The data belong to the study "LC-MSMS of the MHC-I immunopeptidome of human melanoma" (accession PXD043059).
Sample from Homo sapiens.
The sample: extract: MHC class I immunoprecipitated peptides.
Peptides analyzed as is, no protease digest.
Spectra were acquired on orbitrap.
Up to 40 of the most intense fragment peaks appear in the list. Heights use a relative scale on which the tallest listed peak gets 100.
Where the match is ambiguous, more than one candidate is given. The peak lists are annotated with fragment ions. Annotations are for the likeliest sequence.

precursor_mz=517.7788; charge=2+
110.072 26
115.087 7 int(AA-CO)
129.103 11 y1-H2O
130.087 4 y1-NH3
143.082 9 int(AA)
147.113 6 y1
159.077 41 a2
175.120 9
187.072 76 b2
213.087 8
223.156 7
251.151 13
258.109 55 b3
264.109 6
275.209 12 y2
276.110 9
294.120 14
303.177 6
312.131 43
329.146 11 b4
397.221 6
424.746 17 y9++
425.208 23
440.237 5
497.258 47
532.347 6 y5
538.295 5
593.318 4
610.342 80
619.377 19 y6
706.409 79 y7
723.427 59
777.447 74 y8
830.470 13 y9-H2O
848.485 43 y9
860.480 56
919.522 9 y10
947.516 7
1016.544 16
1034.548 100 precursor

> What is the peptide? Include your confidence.
DAAASSSAVKK
Posterior probability: 99%

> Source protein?
RNA polymerase I-specific transcription initiation factor RRN3 (RRN3, Q9NYV6), residues 13 to 23.

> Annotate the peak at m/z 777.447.
m/z 777.447: y8, the last 8 residues (ASSSAVKK), charge 1+.

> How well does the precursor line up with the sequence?
With a calculated m/z of 517.7775, the error comes to +2.6 ppm.